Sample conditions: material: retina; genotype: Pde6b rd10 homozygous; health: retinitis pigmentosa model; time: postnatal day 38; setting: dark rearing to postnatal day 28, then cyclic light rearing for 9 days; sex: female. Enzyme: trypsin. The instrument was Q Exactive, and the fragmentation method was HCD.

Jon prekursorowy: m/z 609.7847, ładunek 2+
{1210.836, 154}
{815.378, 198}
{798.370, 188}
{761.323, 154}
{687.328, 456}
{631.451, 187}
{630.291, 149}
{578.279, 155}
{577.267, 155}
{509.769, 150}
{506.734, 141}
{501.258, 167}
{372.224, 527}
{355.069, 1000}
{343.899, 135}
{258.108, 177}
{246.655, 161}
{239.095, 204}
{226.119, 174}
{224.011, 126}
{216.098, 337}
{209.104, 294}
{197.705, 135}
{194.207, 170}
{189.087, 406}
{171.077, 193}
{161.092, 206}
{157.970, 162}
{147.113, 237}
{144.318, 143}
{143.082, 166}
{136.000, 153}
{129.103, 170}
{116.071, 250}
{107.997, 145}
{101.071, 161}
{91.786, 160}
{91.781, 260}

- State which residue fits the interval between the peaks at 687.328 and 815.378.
  The residue mass of glutamine (Q) is 128.059, which matches the gap of 128.050.

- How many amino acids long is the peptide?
  Number of residues: 11.

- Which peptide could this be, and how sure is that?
  STSQQGEEPQK - 99%

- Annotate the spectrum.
  101.071 -> Imm-Q; 129.103 -> y1-H2O; 147.113 -> y1; 161.092 -> a2; 171.077 -> b2-H2O; 189.087 -> b2; 258.108 -> b3-H2O; 372.224 -> y3; 501.258 -> y4; 506.734 -> y9-H2O++; 687.328 -> y6; 798.370 -> y7-NH3; 815.378 -> y7

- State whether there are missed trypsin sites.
  None.

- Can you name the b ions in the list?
  b2.